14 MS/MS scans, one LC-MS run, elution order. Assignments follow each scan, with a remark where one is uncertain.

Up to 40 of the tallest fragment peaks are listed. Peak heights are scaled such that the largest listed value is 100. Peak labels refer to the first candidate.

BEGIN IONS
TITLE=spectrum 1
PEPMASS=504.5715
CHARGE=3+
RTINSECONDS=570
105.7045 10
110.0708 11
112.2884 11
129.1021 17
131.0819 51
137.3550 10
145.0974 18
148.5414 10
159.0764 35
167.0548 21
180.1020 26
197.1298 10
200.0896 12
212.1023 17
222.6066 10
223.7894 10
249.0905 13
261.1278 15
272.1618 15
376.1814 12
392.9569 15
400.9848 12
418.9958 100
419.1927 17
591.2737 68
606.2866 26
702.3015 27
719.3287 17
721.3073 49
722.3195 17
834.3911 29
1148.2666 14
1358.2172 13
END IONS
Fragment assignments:
129.10,y1-H2O
131.08,a2
159.08,b2
272.16,b3
376.18,y3
419.19,b4
591.27,y5
702.30,y6-NH3
719.33,y6
Candidate: SAIM[+15.9949]TTATQTNNDK
Confidence: 0.90
Calculated monoisotopic mass: 1510.6933 Da; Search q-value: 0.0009

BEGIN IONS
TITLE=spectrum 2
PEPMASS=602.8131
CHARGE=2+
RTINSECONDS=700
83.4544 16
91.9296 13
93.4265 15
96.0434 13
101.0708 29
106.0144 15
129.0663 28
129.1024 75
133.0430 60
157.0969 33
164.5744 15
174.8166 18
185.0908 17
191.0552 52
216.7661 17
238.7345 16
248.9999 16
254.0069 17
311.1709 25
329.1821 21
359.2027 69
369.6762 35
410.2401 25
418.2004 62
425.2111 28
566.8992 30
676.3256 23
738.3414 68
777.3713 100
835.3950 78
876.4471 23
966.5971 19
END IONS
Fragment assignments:
129.10,a2
157.10,b2
311.17,b4-H2O
329.18,b4
359.20,y3
410.24,b5-H2O
676.33,y6
777.37,y7
876.45,y8
Candidate: GVATVTTTDPSR
Confidence: 0.90
Calculated monoisotopic mass: 1203.6095 Da; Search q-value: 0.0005

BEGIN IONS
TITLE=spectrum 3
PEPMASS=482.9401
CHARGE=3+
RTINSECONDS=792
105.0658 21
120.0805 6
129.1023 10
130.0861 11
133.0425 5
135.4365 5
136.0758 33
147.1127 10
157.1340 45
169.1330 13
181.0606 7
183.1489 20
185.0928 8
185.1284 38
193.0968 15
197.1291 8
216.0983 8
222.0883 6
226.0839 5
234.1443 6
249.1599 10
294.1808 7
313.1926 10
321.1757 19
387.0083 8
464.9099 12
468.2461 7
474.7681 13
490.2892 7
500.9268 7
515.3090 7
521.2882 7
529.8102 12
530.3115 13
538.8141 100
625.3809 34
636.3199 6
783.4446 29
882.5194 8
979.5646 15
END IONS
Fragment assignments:
129.10,y1-H2O
130.09,y1-NH3
147.11,y1
157.13,a2
169.13,internal PV-CO
185.13,b2
197.13,internal PV
294.18,internal PPV
313.19,y6^2
468.25,b5
490.29,y10^2
529.81,y11-H2O^2
530.31,y11-H2O^2 13C
538.81,y11^2
625.38,y6
783.44,y8
882.52,y9
979.56,y10
Candidate: LAADPPVGTPARPGK
Confidence: 0.99
Calculated monoisotopic mass: 1445.7991 Da; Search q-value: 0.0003

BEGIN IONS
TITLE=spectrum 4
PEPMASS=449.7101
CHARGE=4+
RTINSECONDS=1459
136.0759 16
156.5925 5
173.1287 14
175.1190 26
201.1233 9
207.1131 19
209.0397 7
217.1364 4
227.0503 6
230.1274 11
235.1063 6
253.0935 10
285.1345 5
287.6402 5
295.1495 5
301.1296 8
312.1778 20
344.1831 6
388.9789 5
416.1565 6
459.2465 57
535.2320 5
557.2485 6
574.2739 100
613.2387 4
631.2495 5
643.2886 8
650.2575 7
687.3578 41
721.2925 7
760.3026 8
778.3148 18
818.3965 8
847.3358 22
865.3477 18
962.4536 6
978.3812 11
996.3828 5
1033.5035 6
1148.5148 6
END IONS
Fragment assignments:
136.08,Y immonium
156.59,y2^2
173.13,a2
175.12,y1
201.12,b2
207.11,internal SF-CO
230.13,y3^2
235.11,internal SF
253.09,internal HD
285.13,internal FH
287.64,y4^2
295.15,y2-NH3
301.13,internal YH
312.18,y2
344.18,y5^2
416.16,internal YHD
459.25,y3
535.23,internal SFYH
557.25,y4-NH3
574.27,y4
643.29,y11^2
687.36,y5
818.40,y6
962.45,y8
1148.51,y10
Candidate: LSFYHDAGSMIDFHR
Confidence: 0.99
Calculated monoisotopic mass: 1794.8148 Da; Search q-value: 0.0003

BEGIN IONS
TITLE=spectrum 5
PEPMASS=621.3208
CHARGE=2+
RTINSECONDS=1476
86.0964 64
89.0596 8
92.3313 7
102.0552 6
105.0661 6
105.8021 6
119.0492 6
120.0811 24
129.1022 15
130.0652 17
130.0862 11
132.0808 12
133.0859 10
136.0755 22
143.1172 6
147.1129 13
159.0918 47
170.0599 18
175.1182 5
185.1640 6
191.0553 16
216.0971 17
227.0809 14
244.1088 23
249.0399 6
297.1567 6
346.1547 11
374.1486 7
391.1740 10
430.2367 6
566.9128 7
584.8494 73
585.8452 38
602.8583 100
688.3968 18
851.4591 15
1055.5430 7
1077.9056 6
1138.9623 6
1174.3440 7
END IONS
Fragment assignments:
120.08,F immonium
129.10,y1-H2O
130.09,y1-NH3
136.08,Y immonium
147.11,y1
159.09,W immonium
244.11,b2
391.17,b3
688.40,y7
851.46,y8
1055.54,y10
Candidate: WGFYGANTVVK
Confidence: 0.99
Calculated monoisotopic mass: 1240.6241 Da; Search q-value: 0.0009

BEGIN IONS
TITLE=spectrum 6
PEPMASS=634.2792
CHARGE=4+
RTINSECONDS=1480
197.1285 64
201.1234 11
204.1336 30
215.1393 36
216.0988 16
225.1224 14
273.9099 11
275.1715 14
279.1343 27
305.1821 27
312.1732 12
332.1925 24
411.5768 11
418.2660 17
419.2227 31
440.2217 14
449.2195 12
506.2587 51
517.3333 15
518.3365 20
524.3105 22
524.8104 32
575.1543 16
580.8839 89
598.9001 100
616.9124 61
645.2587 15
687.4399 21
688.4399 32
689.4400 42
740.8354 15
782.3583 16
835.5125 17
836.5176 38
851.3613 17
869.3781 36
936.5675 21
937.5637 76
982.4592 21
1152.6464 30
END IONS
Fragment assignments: no assignments
Candidate: not identified

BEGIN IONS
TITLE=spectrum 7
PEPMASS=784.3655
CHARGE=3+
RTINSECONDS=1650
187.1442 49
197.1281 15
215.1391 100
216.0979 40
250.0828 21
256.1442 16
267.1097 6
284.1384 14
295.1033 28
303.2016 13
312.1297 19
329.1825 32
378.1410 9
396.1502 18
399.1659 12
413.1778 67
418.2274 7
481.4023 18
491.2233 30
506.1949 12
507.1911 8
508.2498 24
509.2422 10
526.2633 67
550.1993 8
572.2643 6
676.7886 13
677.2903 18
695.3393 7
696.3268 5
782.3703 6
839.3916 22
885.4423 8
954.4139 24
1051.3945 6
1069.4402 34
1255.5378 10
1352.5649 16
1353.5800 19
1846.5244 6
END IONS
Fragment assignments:
216.10,b2
303.20,y3
329.18,b3
399.17,internal PWD
418.23,y4
676.79,y12^2
677.29,y12^2 13C
695.34,y6
782.37,y7
839.39,y8
954.41,y9
1069.44,y10
1255.54,y11
1352.56,y12
1353.58,y12 13C
Candidate: SQLVGGLTGGEPWDDGSNYDGVK
Confidence: 0.99
Calculated monoisotopic mass: 2350.0713 Da; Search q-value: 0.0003

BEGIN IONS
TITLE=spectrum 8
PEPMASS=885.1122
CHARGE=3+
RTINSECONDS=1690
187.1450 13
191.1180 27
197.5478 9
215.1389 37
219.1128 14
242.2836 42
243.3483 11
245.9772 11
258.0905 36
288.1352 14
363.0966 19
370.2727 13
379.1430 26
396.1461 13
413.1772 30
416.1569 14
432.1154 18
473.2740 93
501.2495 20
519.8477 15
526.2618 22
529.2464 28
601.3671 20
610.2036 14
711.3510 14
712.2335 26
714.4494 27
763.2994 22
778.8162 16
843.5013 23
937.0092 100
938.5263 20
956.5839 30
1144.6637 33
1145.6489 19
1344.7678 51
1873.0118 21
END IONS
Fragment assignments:
187.15,internal TI-CO
191.12,a2
215.14,internal TI
219.11,b2
258.09,internal PC[+57.0215]
363.10,internal C[+57.0215]SD
379.14,b3
416.16,internal PC[+57.0215]TG
473.27,y5
529.25,internal PC[+57.0215]TGI
601.37,y6
714.45,y7
763.30,b7-H2O
843.50,y8
937.01,y18^2
956.58,y9
1144.66,y11
1344.77,y13
1873.01,y18
Candidate: FAC[+57.0215]SDSLPC[+57.0215]TGISLSTIELKPATGK
Confidence: 0.90
Calculated monoisotopic mass: 2652.3139 Da; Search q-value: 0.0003

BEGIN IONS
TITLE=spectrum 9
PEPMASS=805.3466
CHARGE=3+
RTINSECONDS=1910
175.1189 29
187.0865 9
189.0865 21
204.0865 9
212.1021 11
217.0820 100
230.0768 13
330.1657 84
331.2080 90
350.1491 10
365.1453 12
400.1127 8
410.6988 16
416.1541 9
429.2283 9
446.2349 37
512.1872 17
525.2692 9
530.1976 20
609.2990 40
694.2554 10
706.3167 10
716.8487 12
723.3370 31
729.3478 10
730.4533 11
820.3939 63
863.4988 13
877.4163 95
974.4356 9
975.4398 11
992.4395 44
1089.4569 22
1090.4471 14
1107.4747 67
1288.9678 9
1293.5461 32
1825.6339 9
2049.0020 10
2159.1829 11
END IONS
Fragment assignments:
175.12,y1
189.09,a2
212.10,internal PN
217.08,b2
230.08,internal GGD
330.17,b3
331.21,y3
350.15,internal YW
410.70,y7^2
416.15,internal WGGD
429.23,b4
446.23,y4
525.27,b6-H2O
609.30,y5
706.32,y6-NH3
723.34,y6
729.35,b7
820.39,y7
877.42,y8
974.44,y9-H2O
975.44,y9-H2O 13C
992.44,y9
1089.46,y10-H2O
1090.45,y10-NH3
1107.47,y10
1293.55,y11
Candidate: SELVGGWGGDYWDDGPNYDGVR
Confidence: 0.99
Calculated monoisotopic mass: 2413.0247 Da; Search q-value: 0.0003

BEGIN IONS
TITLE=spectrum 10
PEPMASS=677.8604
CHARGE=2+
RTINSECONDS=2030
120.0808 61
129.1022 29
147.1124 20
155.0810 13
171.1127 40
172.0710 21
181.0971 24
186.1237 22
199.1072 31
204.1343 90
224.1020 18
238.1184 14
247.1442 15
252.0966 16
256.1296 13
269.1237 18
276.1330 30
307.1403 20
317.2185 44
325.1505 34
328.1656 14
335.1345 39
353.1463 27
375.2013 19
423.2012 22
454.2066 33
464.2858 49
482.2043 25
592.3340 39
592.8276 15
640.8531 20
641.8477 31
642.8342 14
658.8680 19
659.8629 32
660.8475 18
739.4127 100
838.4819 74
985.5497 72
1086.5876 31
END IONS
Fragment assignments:
120.08,F immonium
129.10,y1-H2O
147.11,y1
155.08,internal GP
171.11,internal LG
172.07,b2
181.10,internal PT-H2O
186.12,y2-H2O
199.11,internal PT
204.13,y2
238.12,internal GPT-H2O
247.14,internal FV
252.10,b3-NH3
256.13,internal GPT
269.12,b3
276.13,internal FQ
317.22,y3
353.15,b4-NH3
375.20,internal VFQ
423.20,internal FQF
464.29,y4
739.41,y6
838.48,y7
985.55,y8
1086.59,y9
Candidate: NGPTFVFQFLGK
Confidence: 0.99
Calculated monoisotopic mass: 1353.7081 Da; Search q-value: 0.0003

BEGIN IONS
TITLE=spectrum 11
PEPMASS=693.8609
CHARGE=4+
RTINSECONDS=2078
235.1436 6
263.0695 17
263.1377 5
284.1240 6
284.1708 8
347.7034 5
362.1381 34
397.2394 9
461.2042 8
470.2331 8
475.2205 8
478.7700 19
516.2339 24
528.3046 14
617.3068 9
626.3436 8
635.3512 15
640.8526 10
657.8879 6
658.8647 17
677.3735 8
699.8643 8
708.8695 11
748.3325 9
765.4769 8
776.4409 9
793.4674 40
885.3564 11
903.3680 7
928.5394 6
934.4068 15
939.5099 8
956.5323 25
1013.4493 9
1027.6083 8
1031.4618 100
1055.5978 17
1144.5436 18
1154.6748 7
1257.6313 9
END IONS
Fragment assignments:
235.14,internal VY-CO
263.07,internal DM[+15.9949]
263.14,internal VY
284.12,internal PGE
284.17,y2
347.70,b6^2
362.14,internal VDM[+15.9949]
397.24,b7^2
461.20,internal VVDM[+15.9949]
470.23,y4
475.22,internal DM[+15.9949]VL
478.77,b8^2
516.23,y9^2
528.30,b9^2
617.31,y5
626.34,b11-H2O^2
635.35,b11^2
677.37,b6-NH3
699.86,b12-H2O^2
708.87,b12^2
765.48,a7
776.44,b7-NH3
793.47,b7
928.54,a8
934.41,y8
939.51,b8-NH3
956.53,b8
1013.45,y9-H2O
1027.61,a9
1031.46,y9
1055.60,b9
1144.54,y10
1154.67,b10
1257.63,y11
Candidate: QQRPLAVYVVDM[+15.9949]VLLPGEMFGEHK
Confidence: 0.99
Calculated monoisotopic mass: 2771.4139 Da; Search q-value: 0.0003

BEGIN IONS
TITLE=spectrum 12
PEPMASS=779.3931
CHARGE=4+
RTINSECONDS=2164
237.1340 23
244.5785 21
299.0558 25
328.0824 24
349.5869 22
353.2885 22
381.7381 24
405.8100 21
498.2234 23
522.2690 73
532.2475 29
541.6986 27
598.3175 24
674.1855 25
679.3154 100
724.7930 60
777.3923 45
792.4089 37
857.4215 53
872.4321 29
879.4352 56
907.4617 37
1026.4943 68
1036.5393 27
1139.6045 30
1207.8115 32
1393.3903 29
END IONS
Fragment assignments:
237.13,b2
522.27,b5
532.25,y4
679.32,y5
777.39,b8
792.41,y6
857.42,b17^2
879.44,y7
1026.49,y8
1036.54,b20-NH3^2
1139.60,y9
Candidate: HVIGDPGTPAKPGEEIDVYLFSLFNENR
Confidence: 0.90
Calculated monoisotopic mass: 3113.5458 Da; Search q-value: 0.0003

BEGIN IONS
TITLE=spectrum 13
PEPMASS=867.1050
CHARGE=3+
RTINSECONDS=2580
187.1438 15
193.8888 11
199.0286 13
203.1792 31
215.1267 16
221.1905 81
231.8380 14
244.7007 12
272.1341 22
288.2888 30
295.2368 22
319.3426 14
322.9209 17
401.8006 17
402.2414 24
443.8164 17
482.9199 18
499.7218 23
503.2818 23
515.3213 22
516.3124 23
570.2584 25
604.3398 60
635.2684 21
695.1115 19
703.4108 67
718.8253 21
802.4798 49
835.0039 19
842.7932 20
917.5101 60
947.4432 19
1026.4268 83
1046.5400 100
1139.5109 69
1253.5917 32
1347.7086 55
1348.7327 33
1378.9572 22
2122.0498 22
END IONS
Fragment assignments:
272.13,y2-NH3
402.24,y3
570.26,b10^2
604.34,y5
635.27,b5
703.41,y6
802.48,y7
917.51,y8
1026.43,b9
1046.54,y9
1139.51,b10
1347.71,y12
Candidate: TDRFDGNGYLISTIEDVVTTLNR
Confidence: 0.90
Calculated monoisotopic mass: 2598.2926 Da; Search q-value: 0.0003

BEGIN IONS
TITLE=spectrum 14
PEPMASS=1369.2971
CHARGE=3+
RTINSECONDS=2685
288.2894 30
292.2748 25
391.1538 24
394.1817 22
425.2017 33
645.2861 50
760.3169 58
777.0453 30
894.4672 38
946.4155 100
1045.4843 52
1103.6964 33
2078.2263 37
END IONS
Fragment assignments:
425.20,y3
645.29,y5
760.32,y6
894.47,b9
946.42,y8
1045.48,y9
Candidate: TIDASIHGVSGSGFTQTFEIDYQNSEYIVSVDGYYDK
Confidence: 0.60
Other possibilities: none of these (0.40)

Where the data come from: Conditions of this sample: organism: Arabidopsis thaliana; strain: Columbia; material: native 2D gel piece of submerged culture medium; genotype: wild type; medium: B5 liquid medium with 1% sucrose; extract: in-gel Lys-C/trypsin digest; in-gel activity: highest active spot. Protease used: trypsin. The peptide ions were fragmented by HCD; the mass spectrometer was Q Exactive.